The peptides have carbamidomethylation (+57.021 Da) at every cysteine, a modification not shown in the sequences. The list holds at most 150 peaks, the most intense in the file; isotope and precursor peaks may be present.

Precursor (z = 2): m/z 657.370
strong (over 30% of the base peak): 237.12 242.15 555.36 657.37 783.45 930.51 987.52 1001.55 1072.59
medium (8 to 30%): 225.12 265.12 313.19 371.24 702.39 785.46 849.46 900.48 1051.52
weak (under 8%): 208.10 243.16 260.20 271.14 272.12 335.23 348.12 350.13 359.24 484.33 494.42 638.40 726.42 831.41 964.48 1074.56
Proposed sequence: LQAAFGNQIPVR (secure, 99%)
Share of listed intensity explained: 52%; Bond coverage: 7 of 11; Order taken from the database: L1-Q2, N7-Q8, P10-R12
Peak identities: 371.24 = y3, 484.33 = y4, 726.42 = y6, 783.45 = y7, 930.51 = y8, 1001.55 = y9, 1072.59 = y10, 242.15 = b2, 313.19 = b3, 225.12 = b2-NH3, 657.37 = prec(2+), 271.14 = int QAA, 243.16 = b2 iso1

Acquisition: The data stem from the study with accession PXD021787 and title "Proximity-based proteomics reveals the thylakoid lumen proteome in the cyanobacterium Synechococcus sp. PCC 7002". The study's record names Synechococcus sp. and Picosynechococcus sp. PCC 7002. Sample conditions: strain: PCC 7002; material: cells; medium: A+ medium, 37 °C, continuous light; treatment: biotin-phenol 2.5 mM 30 min then H2O2 10 mM 1 min (APEX2 labelling); extract: streptavidin enrichment of biotinylated proteins, on-bead trypsin digest. Enzyme used for proteolysis: trypsin. Acquisition was done on Q Exactive HF-X. The peak lists were processed by MaxQuant, which moves fragments of known charge to their 1+ m/z.